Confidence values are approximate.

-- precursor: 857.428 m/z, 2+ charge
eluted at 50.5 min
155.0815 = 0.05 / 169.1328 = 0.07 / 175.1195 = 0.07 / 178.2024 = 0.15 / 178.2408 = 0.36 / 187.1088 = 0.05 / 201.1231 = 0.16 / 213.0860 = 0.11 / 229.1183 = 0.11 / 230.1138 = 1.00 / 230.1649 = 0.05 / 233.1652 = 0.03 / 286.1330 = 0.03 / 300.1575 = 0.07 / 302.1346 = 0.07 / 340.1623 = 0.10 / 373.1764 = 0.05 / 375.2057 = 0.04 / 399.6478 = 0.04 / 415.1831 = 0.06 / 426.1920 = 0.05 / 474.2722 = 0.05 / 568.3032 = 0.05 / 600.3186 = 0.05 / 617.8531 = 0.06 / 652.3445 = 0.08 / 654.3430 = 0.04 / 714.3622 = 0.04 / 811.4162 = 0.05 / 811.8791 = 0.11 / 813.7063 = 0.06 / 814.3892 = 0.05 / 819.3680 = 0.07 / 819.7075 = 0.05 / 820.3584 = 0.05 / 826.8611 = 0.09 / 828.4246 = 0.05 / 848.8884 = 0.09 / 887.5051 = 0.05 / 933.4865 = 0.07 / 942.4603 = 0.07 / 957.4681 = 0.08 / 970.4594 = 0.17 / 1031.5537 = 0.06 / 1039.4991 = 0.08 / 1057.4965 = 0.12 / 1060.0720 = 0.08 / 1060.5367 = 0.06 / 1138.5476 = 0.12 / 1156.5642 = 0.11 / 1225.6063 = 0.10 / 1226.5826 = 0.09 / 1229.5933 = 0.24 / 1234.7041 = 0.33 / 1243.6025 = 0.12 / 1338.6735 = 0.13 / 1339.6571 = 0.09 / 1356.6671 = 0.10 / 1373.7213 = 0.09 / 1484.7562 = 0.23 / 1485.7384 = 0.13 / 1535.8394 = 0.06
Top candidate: DLADITGFHSVSLQPN
Estimated probability: 0.99
Modified residues: none
Elemental formula: C75H116N20O26
Calculated mass: 1712.8370 Da
Explained intensity: 46%
Backbone bonds with an ion: 9 of 15
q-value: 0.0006
Precursor neutral mass: 1712.841 Da
Specificity: one end was not made by the enzyme
Residues whose order the peaks leave open: D1-L2, I5-H9, P15-N16
Labelled peaks: 187.1088 = SV internal; 201.1231 = a2; 213.0860 = y2-NH3; 229.1183 = b2; 230.1138 = y2; 300.1575 = b3; 340.1623 = y3-H2O; 415.1831 = b4; 970.4594 = b9; 1039.4991 = b10-H2O; 1057.4965 = b10; 1138.5476 = b11-H2O; 1156.5642 = b11; 1243.6025 = b12; 1338.6735 = b13-H2O; 1356.6671 = b13; 1484.7562 = b14; 1485.7384 = y14

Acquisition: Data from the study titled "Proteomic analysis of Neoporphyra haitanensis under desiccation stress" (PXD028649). The sample was obtained from Pyropia haitanensis. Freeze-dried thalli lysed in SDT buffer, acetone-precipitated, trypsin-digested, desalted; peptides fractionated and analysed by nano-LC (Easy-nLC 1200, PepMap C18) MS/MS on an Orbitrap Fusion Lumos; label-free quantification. The sample: material: thalli; treatment: desiccation to 5% relative water content. Enzyme: trypsin. Spectra were acquired by HCD fragmentation; the instrument was Orbitrap Fusion Lumos.